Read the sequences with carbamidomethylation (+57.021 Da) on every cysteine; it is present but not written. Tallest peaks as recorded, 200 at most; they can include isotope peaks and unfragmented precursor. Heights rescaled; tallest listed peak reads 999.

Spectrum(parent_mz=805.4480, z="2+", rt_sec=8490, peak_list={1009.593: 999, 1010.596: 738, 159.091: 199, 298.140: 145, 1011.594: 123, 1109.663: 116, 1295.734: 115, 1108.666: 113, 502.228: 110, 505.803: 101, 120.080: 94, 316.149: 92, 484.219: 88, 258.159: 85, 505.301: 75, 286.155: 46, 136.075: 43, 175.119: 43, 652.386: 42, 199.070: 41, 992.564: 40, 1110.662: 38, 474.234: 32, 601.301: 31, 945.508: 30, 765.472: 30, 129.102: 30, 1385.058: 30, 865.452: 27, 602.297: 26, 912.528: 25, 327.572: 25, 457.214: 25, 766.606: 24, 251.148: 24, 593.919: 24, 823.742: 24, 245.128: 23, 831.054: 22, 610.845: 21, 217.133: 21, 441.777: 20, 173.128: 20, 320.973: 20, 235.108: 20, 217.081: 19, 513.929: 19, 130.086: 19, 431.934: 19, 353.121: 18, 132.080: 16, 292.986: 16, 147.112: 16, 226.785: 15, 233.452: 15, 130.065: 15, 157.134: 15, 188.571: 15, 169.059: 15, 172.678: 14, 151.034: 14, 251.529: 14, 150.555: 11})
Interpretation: ESVWVPFLHLLNR, very strong
PTMs: none
Theoretical neutral mass: 1608.8776 Da
Bonds covered: 7 of 12
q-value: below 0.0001
Observed mass: 1608.881 Da
Order not shown by the fragments: E1-S2, P6-F7, H9-N12
Peak identities: 1009.59 [y8] | 1010.60 [y8+i] | 159.09 [immonium W] | 298.14 [b3-18] | 1011.59 [y8+2i] | 1109.66 [y9+i] | 1108.67 [y9] | 502.23 [b4] | 120.08 [immonium F] | 316.15 [b3] | 484.22 [b4-18] | 258.16 [internal VW-28] | 505.30 [y8^2] | 286.16 [internal VW] | 175.12 [y1] | 652.39 [y5] | 199.07 [b2-18] | 992.56 [y8-17] | 1110.66 [y9+2i] | 474.23 [a4] | 601.30 [b5] | 765.47 [y6] | 251.15 [internal LH] | 245.13 [internal PF] | 217.13 [internal PF-28] | 217.08 [b2]

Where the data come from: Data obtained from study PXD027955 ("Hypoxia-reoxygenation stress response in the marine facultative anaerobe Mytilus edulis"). Species: Mytilus edulis. The sample: material: digestive gland mitochondria; extract: phosphoprotein enrichment; treatment: hypoxia-reoxygenation (10 min anoxia, 15 min reoxygenation). Digested with trypsin. These spectra were measured on Q Exactive.